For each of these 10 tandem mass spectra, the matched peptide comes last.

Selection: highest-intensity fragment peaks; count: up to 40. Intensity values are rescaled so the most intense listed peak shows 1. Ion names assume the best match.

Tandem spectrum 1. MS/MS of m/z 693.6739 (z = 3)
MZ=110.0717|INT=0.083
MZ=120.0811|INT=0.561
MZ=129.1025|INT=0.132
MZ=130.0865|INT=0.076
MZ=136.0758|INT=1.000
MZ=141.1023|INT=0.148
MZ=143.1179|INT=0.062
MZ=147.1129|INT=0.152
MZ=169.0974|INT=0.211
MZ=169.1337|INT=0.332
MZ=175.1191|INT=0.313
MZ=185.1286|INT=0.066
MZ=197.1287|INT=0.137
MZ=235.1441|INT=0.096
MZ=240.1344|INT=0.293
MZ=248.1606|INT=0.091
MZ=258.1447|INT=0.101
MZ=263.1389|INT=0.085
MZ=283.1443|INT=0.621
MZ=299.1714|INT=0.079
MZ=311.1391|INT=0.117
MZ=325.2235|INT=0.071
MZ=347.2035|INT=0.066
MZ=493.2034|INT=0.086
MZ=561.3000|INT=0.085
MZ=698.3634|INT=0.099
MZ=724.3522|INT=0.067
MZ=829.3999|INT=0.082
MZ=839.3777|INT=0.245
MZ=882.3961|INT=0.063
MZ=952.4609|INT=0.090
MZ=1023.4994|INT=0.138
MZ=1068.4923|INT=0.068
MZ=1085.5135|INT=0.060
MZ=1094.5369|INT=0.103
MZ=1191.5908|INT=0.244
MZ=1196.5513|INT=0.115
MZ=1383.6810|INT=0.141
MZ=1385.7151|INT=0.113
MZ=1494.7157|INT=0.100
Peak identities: imm H 110.0717 | imm F 120.0811 | y1-H2O+ 129.1025 | y1-NH3+ 130.0865 | imm Y 136.0758 | y1+ 147.1129 | int(SGL-H2O) 240.1344 | y2+ 248.1606 | int(SGL) 258.1447 | a2+ 283.1443 | int(GLQ) 299.1714 | b2+ 311.1391 | y5+ 561.3000 | y6+ 698.3634 | y7+ 829.3999 | y9-NH3+ 1068.4923 | y9+ 1085.5135 | y10-NH3+ 1196.5513 | y12+ 1383.6810 | y13-NH3+ 1494.7157
Match: YFSGLQGLQQQMHNAQTK
P(correct): 90%
Formula: C90H139N27O28S | Neutral mass: 2078.000 Da | Residues whose order the peaks leave open: Y1-F2, S3-Q6, G7-Q9, N14-Q16

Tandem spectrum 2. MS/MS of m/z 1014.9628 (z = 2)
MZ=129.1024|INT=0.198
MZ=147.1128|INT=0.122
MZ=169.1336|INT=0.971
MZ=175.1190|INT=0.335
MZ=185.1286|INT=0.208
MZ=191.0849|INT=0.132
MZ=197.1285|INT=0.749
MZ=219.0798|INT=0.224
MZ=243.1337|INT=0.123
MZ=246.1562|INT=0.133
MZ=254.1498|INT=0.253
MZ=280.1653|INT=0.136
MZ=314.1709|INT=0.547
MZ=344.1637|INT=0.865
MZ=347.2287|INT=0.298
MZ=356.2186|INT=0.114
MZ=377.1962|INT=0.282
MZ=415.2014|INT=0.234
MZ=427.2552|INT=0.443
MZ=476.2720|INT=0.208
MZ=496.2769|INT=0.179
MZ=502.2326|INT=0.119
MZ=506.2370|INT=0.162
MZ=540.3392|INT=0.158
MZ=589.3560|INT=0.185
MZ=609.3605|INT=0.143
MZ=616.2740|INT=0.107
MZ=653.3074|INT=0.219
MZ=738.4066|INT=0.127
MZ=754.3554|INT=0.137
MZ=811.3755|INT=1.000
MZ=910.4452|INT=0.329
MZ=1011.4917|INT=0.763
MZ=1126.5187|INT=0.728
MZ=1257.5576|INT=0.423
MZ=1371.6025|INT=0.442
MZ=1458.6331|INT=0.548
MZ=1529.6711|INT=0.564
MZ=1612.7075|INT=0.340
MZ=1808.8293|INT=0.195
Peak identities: a2+ 129.1024 | int(VP-CO) 169.1336 | y1+ 175.1190 | int(M[+15.9949]A-CO) 191.0849 | int(VP) 197.1285 | int(M[+15.9949]A) 219.0798 | y2+ 246.1562 | b3+ 254.1498 | int(PVM[+15.9949]) 344.1637 | y3+ 377.1962 | int(PVM[+15.9949]A) 415.2014 | int(PVM[+15.9949]AS) 502.2326 | y4+ 506.2370 | int(PVM[+15.9949]ASN) 616.2740 | y5+ 653.3074 | y6+ 754.3554 | y7+ 811.3755 | y8+ 910.4452 | y9+ 1011.4917 | y10+ 1126.5187 | y11+ 1257.5576 | y12+ 1371.6025 | y13+ 1458.6331 | y14+ 1529.6711 | y15-CH4SO+ 1612.7075 | y17-CH4SO+ 1808.8293
Match: GVPVM[+15.9949]ASNMDTVGTFEMAR
P(correct): 99%
Formula: C84H137N23O29S3 | Neutral mass: 2027.911 Da | Residues whose order the peaks leave open: G1-P3, V4-M5

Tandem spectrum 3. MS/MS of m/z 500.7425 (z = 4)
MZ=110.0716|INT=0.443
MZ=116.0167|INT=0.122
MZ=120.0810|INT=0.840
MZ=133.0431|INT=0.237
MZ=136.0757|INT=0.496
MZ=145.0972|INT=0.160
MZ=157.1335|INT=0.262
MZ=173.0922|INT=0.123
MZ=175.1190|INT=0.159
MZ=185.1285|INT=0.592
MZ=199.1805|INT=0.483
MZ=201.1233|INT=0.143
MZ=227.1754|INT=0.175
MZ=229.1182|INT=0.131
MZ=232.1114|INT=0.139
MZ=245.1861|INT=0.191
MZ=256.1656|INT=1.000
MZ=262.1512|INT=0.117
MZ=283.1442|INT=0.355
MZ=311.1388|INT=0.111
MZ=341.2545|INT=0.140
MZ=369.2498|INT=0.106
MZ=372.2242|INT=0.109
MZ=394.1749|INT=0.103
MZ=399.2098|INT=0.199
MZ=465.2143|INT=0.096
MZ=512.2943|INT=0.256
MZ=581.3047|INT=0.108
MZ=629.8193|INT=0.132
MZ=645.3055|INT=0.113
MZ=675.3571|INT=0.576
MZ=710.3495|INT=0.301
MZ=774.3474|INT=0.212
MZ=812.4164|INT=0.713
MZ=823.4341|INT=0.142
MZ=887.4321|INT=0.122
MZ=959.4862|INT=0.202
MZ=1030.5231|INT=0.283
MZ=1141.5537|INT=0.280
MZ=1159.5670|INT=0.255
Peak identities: imm H 110.0716 | imm F 120.0810 | imm C(cam) 133.0431 | imm Y 136.0757 | int(TA-CO) 145.0972 | int(TA) 173.0922 | y1+ 175.1190 | int(VE-CO) 201.1233 | int(VE) 229.1182 | y2+ 262.1512 | a2+ 283.1442 | b2+ 311.1388 | b3-H2O+ 394.1749 | y3+ 399.2098 | b4-H2O+ 465.2143 | y4+ 512.2943 | y10++ 629.8193 | y5+ 675.3571 | y6+ 812.4164 | y7+ 959.4862 | y8+ 1030.5231 | y9-H2O+ 1141.5537 | y9+ 1159.5670
Match: FYTAC[+57.0215]VVEAFHYLHSR
P(correct): 99%
Formula: C93H130N24O24S | Neutral mass: 1998.941 Da | Residues whose order the peaks leave open: F1-Y2, T3-V6

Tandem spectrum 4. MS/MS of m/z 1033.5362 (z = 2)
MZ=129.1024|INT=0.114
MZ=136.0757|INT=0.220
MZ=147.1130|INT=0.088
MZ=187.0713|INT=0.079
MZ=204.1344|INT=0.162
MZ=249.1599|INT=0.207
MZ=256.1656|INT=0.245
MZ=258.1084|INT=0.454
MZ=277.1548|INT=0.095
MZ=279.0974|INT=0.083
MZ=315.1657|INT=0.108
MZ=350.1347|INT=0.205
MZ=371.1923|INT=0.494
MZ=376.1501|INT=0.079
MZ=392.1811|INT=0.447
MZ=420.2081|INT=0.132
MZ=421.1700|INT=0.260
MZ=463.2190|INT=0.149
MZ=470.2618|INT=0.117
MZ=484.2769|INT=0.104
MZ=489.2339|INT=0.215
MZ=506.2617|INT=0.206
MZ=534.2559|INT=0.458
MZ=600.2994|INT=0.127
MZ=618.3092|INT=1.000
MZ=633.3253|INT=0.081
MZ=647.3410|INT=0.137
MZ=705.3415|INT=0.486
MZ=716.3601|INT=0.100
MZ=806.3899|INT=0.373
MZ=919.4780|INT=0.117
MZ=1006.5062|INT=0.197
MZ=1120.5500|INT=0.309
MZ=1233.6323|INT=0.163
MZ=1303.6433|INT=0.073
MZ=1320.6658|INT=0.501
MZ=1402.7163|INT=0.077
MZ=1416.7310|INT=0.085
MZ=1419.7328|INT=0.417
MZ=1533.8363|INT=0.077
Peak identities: y1-H2O+ 129.1024 | imm Y 136.0757 | y1+ 147.1130 | int(DA) 187.0713 | y2+ 204.1344 | a2+ 249.1599 | int(AAI) 256.1656 | int(DAA) 258.1084 | b2+ 277.1548 | int(YD) 279.0974 | y3-H2O+ 315.1657 | int(YDA) 350.1347 | int(DAAI) 371.1923 | b3+ 392.1811 | y4+ 420.2081 | int(YDAA) 421.1700 | b4+ 463.2190 | a5+ 506.2617 | b5+ 534.2559 | y6-H2O+ 600.2994 | y6+ 618.3092 | b6+ 647.3410 | y7+ 705.3415 | y8+ 806.3899 | y9+ 919.4780 | y10+ 1006.5062 | y11+ 1120.5500 | y12+ 1233.6323 | y13-NH3+ 1303.6433 | y13+ 1320.6658 | y14-NH3+ 1402.7163 | y14+ 1419.7328
Match: LYDAAIVSLNSLTSPTSEGK
P(correct): 99%
Formula: C90H148N22O33 | Neutral mass: 2065.058 Da | Residues whose order the peaks leave open: L1-Y2, P15-T16, S17-E18

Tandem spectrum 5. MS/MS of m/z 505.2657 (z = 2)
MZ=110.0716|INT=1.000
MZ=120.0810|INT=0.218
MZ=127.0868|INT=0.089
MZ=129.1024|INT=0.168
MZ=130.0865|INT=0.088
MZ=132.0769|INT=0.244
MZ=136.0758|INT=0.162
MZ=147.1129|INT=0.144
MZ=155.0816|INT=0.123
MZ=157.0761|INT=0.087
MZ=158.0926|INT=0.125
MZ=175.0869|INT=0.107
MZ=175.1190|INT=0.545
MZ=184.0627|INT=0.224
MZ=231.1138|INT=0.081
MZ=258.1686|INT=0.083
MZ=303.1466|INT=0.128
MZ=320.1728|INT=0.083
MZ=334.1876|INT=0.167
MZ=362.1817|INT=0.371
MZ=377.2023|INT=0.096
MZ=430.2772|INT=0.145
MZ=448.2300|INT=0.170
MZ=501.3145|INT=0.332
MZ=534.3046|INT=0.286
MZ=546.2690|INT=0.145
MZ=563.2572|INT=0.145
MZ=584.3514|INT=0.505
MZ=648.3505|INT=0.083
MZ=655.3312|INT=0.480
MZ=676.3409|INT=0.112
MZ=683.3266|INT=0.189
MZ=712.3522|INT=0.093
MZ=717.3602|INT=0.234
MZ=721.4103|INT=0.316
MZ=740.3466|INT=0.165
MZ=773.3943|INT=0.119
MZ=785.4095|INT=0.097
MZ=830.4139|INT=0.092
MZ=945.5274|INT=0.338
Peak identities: imm H 110.0716 | y1-NH3+ 158.0926 | y1+ 175.1190 | a3+ 334.1876 | b3+ 362.1817 | y4+ 430.2772 | y5+ 501.3145 | y6-CH4SO+ 584.3514 | y6+ 648.3505 | y7-CH4SO+ 721.4103 | y7+ 785.4095
Match: [-17.0265]-QLHM[+15.9949]AAALR
P(correct): 99%
Formula: C43H72N14O12S | Neutral mass: 1008.517 Da | Residues whose order the peaks leave open: Q1-L2, A6-L8

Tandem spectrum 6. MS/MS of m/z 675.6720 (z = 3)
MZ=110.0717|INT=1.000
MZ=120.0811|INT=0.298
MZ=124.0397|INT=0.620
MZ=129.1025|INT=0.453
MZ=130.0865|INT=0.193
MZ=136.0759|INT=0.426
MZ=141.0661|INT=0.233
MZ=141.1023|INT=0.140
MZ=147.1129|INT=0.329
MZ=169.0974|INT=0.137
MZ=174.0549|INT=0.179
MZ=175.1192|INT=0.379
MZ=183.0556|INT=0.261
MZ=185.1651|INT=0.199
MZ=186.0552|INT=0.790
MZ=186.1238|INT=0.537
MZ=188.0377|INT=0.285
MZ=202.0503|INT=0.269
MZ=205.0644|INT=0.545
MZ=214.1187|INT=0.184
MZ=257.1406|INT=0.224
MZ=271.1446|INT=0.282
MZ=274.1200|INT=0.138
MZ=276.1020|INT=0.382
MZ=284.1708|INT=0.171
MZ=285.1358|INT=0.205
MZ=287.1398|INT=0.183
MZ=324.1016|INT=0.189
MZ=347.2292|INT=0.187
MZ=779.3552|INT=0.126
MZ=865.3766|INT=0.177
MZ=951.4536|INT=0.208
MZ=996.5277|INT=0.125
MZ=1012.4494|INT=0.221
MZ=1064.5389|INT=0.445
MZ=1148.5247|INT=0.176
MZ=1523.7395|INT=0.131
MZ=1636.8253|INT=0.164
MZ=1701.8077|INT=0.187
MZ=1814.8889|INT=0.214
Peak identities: imm H 110.0717 | imm F 120.0811 | y1-H2O+ 129.1025 | y1-NH3+ 130.0865 | b2-CH4SO+ 141.0661 | y1+ 147.1129 | b2+ 205.0644 | b3+ 276.1020 | y3+ 347.2292 | y8+ 996.5277 | b9-NH3+ 1012.4494 | b10-H2O+ 1148.5247 | y12+ 1523.7395 | y13+ 1636.8253 | b15-CH4SO+ 1701.8077 | b16-CH4SO+ 1814.8889
Match: GM[+15.9949]AIIFNHEHFDIHSLK
P(correct): 90%
Formula: C92H137N25O25S | Neutral mass: 2023.994 Da | Residues whose order the peaks leave open: G1-M2, F6-E9, H10-H14, S15-L16

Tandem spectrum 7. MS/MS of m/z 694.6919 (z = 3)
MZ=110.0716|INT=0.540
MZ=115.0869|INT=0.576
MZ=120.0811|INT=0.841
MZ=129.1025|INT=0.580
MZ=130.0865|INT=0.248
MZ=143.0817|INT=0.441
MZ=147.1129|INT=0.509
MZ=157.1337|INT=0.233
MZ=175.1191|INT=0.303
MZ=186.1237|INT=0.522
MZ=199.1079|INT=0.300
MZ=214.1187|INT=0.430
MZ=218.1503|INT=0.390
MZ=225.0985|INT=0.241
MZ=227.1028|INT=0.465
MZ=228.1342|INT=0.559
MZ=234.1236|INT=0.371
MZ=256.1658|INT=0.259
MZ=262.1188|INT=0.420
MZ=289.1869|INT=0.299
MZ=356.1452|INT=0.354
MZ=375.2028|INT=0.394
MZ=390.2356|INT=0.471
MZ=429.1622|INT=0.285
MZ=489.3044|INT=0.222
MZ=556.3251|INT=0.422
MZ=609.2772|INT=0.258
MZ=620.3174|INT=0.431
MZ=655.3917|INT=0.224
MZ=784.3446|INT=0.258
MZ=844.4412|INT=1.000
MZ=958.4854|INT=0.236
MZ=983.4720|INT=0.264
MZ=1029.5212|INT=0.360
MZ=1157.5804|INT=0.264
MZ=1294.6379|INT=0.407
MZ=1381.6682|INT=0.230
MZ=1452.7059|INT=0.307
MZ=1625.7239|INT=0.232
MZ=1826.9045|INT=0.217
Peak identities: imm H 110.0716 | a2+ 115.0869 | imm F 120.0811 | y1-H2O+ 129.1025 | y1-NH3+ 130.0865 | b2+ 143.0817 | y1+ 147.1129 | int(PE-CO) 199.1079 | y2+ 218.1503 | int(SH) 225.0985 | int(PE) 227.1028 | int(IN) 228.1342 | int(NF-CO) 234.1236 | b3+ 256.1658 | int(NF) 262.1188 | y3+ 289.1869 | int(PEE) 356.1452 | int(INF) 375.2028 | y4+ 390.2356 | y5+ 489.3044 | y8+ 844.4412 | y9+ 958.4854 | y10+ 1029.5212 | y11+ 1157.5804 | y12+ 1294.6379 | y13+ 1381.6682 | y14+ 1452.7059 | y17+ 1826.9045
Match: AAINFIASHQANPEEVTAAK
P(correct): 99%
Formula: C91H144N26O30 | Neutral mass: 2081.054 Da | Residues whose order the peaks leave open: N4-I6, P13-E15

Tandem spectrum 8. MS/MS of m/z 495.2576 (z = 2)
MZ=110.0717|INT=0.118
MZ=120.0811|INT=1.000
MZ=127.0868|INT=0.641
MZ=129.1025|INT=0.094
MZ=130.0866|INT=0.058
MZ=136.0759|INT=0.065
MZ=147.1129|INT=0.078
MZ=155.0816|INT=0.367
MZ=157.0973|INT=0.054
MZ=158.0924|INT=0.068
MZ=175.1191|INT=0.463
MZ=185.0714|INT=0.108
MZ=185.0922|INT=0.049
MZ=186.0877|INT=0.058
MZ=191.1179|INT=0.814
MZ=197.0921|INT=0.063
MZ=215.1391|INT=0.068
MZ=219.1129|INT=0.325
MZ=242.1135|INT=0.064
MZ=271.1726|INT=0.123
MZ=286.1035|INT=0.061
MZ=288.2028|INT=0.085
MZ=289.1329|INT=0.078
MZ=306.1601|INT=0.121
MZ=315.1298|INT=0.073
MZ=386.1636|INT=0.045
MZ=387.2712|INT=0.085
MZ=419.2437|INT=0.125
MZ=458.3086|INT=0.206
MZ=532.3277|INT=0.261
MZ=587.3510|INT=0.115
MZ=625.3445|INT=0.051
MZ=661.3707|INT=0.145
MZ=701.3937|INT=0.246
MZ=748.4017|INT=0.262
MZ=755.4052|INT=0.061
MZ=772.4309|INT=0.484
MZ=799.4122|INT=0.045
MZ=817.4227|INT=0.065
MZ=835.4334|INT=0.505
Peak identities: a2+ 127.0868 | b2+ 155.0816 | int(PS-CO) 157.0973 | y1-NH3+ 158.0924 | y1+ 175.1191 | int(PS) 185.0922 | b3+ 242.1135 | y2-NH3+ 289.1329 | y2+ 306.1601 | y3+ 419.2437 | y4+ 532.3277 | y5+ 661.3707 | y6+ 748.4017 | y7-H2O+ 817.4227 | y7+ 835.4334
Match: GPSSELIMR
P(correct): 99%
Formula: C41H72N12O14S | Neutral mass: 988.501 Da | Residues whose order the peaks leave open: G1-P2

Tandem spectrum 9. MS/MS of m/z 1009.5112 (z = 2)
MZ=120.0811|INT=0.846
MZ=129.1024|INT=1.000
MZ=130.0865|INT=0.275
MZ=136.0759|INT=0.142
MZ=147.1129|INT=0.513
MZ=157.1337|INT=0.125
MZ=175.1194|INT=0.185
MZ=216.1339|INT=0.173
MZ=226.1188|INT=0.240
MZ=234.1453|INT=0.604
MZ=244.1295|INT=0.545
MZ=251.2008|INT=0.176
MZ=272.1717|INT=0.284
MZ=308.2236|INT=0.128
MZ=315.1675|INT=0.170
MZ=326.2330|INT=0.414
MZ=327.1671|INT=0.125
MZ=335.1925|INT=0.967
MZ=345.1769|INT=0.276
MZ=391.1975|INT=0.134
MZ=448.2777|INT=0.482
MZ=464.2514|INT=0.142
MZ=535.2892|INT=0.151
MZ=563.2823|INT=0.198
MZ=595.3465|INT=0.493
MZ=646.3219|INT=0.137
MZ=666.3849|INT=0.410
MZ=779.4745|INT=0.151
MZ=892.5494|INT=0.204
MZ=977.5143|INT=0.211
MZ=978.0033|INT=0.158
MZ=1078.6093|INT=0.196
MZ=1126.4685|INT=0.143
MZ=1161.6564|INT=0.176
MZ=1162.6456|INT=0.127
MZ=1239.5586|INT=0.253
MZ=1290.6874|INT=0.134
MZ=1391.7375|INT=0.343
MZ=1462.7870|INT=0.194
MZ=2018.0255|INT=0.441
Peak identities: imm F 120.0811 | y1-H2O+ 129.1024 | y1-NH3+ 130.0865 | y1+ 147.1129 | a2+ 216.1339 | b2-H2O+ 226.1188 | y2+ 234.1453 | b2+ 244.1295 | b3-H2O+ 327.1671 | y3+ 335.1925 | b3+ 345.1769 | y4+ 448.2777 | a5+ 535.2892 | b5+ 563.2823 | y5+ 595.3465 | b6-H2O+ 646.3219 | y6+ 666.3849 | y7+ 779.4745 | y8+ 892.5494 | parent-CH4SO++ 977.5143 | y10+ 1078.6093 | b10+ 1126.4685 | y11-CH4SO+ 1161.6564 | b11+ 1239.5586 | y12-CH4SO+ 1290.6874 | y13-CH4SO+ 1391.7375 | y14-CH4SO+ 1462.7870 | parent+ 2018.0255
Match: KDTFATEM[+15.9949]ADLLAFLTSK
P(correct): 99%
Formula: C90H144N20O30S | Neutral mass: 2017.008 Da | Residues whose order the peaks leave open: K1-D2, F4-A5, T6-M8, A9-D10

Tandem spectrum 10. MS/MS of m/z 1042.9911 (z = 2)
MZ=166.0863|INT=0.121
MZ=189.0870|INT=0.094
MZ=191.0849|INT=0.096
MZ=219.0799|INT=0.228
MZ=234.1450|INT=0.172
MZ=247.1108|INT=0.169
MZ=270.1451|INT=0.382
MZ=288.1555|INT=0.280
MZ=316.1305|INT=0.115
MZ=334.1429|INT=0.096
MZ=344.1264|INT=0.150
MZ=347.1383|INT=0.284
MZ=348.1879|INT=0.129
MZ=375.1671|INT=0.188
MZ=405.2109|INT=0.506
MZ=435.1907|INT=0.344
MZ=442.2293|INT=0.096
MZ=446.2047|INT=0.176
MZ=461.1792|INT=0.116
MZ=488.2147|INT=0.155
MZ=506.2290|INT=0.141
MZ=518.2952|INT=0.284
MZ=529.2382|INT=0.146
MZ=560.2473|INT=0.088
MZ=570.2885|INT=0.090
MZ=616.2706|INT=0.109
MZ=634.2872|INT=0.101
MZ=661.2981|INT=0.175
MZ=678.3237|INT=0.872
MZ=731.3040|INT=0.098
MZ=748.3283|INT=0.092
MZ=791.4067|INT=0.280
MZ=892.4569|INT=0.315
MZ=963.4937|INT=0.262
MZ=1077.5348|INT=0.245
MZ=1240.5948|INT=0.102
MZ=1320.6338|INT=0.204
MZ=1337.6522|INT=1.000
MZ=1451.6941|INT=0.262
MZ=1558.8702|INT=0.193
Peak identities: b2+ 189.0870 | int(M[+15.9949]A-CO) 191.0849 | int(M[+15.9949]A) 219.0799 | y2+ 234.1450 | int(VM[+15.9949]) 247.1108 | b3-H2O+ 270.1451 | b3+ 288.1555 | int(SVM[+15.9949]-H2O) 316.1305 | int(SVM[+15.9949]) 334.1429 | int(M[+15.9949]AQ) 347.1383 | y3+ 348.1879 | int(NPY) 375.1671 | y4+ 405.2109 | b4+ 435.1907 | b5-CH4SO+ 442.2293 | int(VM[+15.9949]AQ) 446.2047 | int(M[+15.9949]AQN) 461.1792 | b5-H2O+ 488.2147 | b5+ 506.2290 | y5+ 518.2952 | b6-CH4SO+ 570.2885 | b6-H2O+ 616.2706 | b6+ 634.2872 | y6-NH3+ 661.2981 | y6+ 678.3237 | b7-NH3+ 731.3040 | b7+ 748.3283 | y7+ 791.4067 | y8+ 892.4569 | y9+ 963.4937 | y10+ 1077.5348 | y11+ 1240.5948 | y12-NH3+ 1320.6338 | y12+ 1337.6522 | y13+ 1451.6941
Match: TSVM[+15.9949]AQNPYNATIC[+57.0215]LGNSK
P(correct): 99%
Formula: C86H141N25O31S2 | Neutral mass: 2083.968 Da | Residues whose order the peaks leave open: T1-S2, S18-K19

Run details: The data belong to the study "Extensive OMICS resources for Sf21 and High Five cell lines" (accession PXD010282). Species listed for the study: Spodoptera frugiperda and Trichoplusia ni. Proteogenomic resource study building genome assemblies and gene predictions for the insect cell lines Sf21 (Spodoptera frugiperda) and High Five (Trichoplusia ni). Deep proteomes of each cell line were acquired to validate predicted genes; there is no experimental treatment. Digestion: trypsin. Multiply charged fragments may be listed at their singly charged m/z, since the data were charge-deconvoluted.